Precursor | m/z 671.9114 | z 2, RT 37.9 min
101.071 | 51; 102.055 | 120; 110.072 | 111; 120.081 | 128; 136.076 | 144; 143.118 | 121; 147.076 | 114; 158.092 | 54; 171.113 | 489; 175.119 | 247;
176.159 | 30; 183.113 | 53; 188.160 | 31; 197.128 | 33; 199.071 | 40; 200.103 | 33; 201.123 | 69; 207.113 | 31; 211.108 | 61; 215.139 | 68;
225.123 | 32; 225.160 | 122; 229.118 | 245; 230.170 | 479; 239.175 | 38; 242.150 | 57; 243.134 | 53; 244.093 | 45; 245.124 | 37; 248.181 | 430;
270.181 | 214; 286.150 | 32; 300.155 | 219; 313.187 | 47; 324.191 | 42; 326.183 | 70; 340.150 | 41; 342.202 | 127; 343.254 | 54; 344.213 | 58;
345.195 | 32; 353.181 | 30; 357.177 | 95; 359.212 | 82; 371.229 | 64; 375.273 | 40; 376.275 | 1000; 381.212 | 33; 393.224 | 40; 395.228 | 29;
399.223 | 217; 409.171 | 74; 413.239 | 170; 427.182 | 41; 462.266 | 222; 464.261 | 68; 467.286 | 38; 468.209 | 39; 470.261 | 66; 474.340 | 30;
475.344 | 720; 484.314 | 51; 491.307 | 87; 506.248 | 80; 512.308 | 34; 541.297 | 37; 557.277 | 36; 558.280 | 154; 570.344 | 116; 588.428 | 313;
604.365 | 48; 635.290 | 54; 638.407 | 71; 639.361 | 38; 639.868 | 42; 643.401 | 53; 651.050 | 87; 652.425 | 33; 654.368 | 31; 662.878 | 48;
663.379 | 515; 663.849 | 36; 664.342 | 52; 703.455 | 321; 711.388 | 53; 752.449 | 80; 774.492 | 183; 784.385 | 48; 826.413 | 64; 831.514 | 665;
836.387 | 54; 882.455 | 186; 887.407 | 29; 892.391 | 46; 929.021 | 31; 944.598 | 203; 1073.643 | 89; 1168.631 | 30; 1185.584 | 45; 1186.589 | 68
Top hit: VAVELGADIVK[+229.1629], secure
PTMs: a TMT 6/10/11-plex tag on K11 | Error: +0.9 ppm | Bonds covered: 9 of 10 | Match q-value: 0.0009 | Source protein: 2-amino-3,7-dideoxy-D-threo-hept-6-ulosonate synthase (DQK91_05055, A0A6P1ZNY8) | Residues: 167-177 | Observed mass: 1341.808 Da | Stretches of unproven order: V1-A2
Interpreted peaks: 376.275 -> y1 | 475.344 -> y2 | 588.428 -> y3 | 703.455 -> y4 | 774.492 -> y5 | 831.514 -> y6 | 944.598 -> y7 | 1073.643 -> y8 | 171.113 -> b2 | 270.181 -> b3 | 399.223 -> b4 | 512.308 -> b5 | 381.212 -> b4-H2O | 143.118 -> a2 | 371.229 -> a4 | 484.314 -> a5 | 242.150 -> int(LGA) | 244.093 -> int(GAD) | 300.155 -> int(AVE) | 324.191 -> int(VEL-H2O) | 342.202 -> int(VEL) | 357.177 -> int(LGAD) | 413.239 -> int(AVEL) | 102.055 -> E immonium | 230.170 -> intact tag

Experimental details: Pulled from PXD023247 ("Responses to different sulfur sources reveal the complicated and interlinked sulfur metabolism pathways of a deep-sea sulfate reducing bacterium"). Organism: Oceanidesulfovibrio marinus. Experimental condition: run type: fraction series; strain: CS1; material: cells. Enzymatic digestion was performed using trypsin. Instrument: Q Exactive Plus, HCD.